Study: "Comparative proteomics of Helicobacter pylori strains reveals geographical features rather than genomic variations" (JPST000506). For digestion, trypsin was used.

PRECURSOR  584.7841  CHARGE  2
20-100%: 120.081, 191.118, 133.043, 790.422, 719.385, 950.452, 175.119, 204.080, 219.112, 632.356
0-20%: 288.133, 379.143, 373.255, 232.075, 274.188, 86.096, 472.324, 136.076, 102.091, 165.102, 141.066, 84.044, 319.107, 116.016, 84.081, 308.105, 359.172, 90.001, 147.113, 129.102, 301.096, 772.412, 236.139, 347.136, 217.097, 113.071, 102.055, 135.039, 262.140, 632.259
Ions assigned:
120.081  immonium F
133.043  immonium C(cam)
175.119  y1
191.118  a2
204.080  internal C[+57.0215]A-CO
219.112  b2
232.075  internal C[+57.0215]A
274.188  y2
301.096  internal C[+57.0215]AS-H2O
308.105  internal FC[+57.0215]
319.107  internal C[+57.0215]AS
347.136  internal SC[+57.0215]V
359.172  internal C[+57.0215]VV
373.255  y3
379.143  b3
472.324  y4
632.356  y5
719.385  y6
772.412  y7-H2O
790.422  y7
950.452  y8
Assignment: AFC[+57.0215]ASC[+57.0215]VVVR
Confidence in the match: high
Lower-ranked matches: nothing close
Modified residues: carbamidomethylation on C3 and carbamidomethylation on C6
Precursor error: +0.7 ppm
Explained intensity: 86%
Bond coverage: 8 of 9
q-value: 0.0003
Order taken from the database: A1-F2